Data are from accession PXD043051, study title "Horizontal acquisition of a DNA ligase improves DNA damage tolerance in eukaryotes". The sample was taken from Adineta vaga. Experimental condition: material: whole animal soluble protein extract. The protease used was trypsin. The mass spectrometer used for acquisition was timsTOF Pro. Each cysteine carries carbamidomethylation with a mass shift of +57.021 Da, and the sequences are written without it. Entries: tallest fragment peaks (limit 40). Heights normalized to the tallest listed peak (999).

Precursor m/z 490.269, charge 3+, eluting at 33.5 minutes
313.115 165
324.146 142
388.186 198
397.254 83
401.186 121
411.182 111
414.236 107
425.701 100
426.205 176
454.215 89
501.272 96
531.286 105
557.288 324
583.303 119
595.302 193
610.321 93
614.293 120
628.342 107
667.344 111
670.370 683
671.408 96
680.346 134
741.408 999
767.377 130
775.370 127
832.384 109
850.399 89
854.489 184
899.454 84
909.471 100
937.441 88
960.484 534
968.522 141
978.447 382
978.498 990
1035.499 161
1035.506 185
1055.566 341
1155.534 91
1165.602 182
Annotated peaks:
397.254 → y3 +HLK
557.288 → y4 +C
670.370 → y5 +L
741.408 → y6 +A
854.489 → y7 +I
968.522 → y8 +N
1055.566 → y9 +S
414.236 → b4
501.272 → b5 +S
1165.602 → y10-18
583.303 → y10-18(2+)
411.182 → int. LCH
Suggested sequence: LTAQSNIALCHLK (very strong)
Modified residues: only the fixed ones
Formula: C63H109N19O19S
Calculated mass: 1467.7868 Da
Intensity explained: 40%
Bond coverage: 7 of 12
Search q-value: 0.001
Measured neutral mass: 1467.785 Da